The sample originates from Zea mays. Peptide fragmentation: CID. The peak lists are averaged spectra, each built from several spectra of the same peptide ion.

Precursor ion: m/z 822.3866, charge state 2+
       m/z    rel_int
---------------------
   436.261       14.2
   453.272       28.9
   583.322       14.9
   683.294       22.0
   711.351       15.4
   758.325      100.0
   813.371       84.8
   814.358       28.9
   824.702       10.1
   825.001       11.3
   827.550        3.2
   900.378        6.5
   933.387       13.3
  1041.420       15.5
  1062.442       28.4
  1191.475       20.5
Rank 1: KPQVEESYGSGYGSR
Probability: 0.90
Share of listed intensity explained: 75%
Cleavages seen: 5 of 14
Peak annotations: 683.29 = y7 | 933.39 = y9 | 1062.44 = y10 | 1191.48 = y11 | 758.33 = y14(2+) | 453.27 = b4 | 711.35 = b6 | 813.37 = prec-H2O(2+)